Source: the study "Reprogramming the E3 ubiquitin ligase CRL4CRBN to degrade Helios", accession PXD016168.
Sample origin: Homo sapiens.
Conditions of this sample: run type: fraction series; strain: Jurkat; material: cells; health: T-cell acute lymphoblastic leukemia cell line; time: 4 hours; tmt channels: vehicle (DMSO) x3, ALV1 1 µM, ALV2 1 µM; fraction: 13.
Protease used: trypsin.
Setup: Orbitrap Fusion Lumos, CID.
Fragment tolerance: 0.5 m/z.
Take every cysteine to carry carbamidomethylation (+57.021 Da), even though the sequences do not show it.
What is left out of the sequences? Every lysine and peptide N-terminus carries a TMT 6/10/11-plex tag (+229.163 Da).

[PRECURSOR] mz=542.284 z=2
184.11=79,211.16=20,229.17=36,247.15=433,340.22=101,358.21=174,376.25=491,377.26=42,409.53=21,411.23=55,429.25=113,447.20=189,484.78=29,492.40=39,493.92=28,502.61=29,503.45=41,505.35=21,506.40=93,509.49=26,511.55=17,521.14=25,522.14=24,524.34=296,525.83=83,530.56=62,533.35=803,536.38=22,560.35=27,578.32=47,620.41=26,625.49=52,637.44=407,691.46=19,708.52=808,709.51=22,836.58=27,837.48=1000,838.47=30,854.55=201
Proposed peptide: YMIAEDL 99%
Modifications: only the fixed ones; Molecular formula: C46[13C]4H79N8[15N]O15S; Theoretical neutral mass: 1082.5521 Da; Share of listed intensity explained: 82%; Cleavages seen: 4 of 6; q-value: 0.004; Cleavage: one end was not made by the enzyme
Ions assigned: 229.17: y2-H2O; 247.15: y2; 358.21: y3-H2O; 376.25: y3; 377.26: y3 isotope; 429.25: y4-H2O; 447.20: y4; 506.40: b2-H2O; 524.34: b2; 533.35: parent-H2O++; 560.35: y5; 620.41: b3-NH3; 637.44: b3; 708.52: b4; 709.51: b4 isotope; 837.48: b5; 838.47: b5 isotope